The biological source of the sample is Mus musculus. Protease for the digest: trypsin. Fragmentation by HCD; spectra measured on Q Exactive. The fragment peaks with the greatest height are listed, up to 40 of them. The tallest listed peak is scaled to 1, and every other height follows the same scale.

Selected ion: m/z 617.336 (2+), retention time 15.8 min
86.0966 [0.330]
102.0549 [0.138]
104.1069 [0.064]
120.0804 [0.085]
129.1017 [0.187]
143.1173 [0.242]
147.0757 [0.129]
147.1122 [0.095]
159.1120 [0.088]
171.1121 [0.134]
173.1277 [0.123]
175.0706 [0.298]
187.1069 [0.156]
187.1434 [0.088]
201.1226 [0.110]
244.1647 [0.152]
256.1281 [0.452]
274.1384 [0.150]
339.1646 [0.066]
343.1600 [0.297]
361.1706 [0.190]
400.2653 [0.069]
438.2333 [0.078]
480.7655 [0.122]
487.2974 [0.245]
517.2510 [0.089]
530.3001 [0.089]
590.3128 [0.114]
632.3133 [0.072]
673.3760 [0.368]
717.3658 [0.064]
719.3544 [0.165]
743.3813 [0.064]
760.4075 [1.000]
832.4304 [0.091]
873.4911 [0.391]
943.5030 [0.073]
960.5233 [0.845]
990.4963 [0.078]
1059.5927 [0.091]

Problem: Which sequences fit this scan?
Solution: SSVSLSWSRPK
Est. probability: 90%

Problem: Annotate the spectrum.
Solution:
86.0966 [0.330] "Imm-L/I"
102.0549 [0.138] "?"
104.1069 [0.064] "?"
120.0804 [0.085] "?"
129.1017 [0.187] "y1-H2O"
143.1173 [0.242] "?"
147.0757 [0.129] "a2"
147.1122 [0.095] "y1"
159.1120 [0.088] "SV-CO internal"
171.1121 [0.134] "?"
173.1277 [0.123] "SL-CO internal"
175.0706 [0.298] "b2"
187.1069 [0.156] "SV internal"
187.1434 [0.088] "?"
201.1226 [0.110] "SL internal"
244.1647 [0.152] "y2"
256.1281 [0.452] "b3-H2O"
274.1384 [0.150] "b3"
339.1646 [0.066] "?"
343.1600 [0.297] "b4-H2O"
361.1706 [0.190] "b4"
400.2653 [0.069] "y3"
438.2333 [0.078] "?"
480.7655 [0.122] "y8²⁺"
487.2974 [0.245] "y4"
517.2510 [0.089] "SWSR internal"
530.3001 [0.089] "y9²⁺"
590.3128 [0.114] "?"
632.3133 [0.072] "?"
673.3760 [0.368] "y5"
717.3658 [0.064] "?"
719.3544 [0.165] "?"
743.3813 [0.064] "y6-NH3"
760.4075 [1.000] "y6"
832.4304 [0.091] "?"
873.4911 [0.391] "y7"
943.5030 [0.073] "y8-NH3"
960.5233 [0.845] "y8"
990.4963 [0.078] "b9"
1059.5927 [0.091] "y9"

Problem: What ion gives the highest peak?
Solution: The signal at m/z 760.4075 is annotated y6: the last 6 residues (SWSRPK), charge 1+.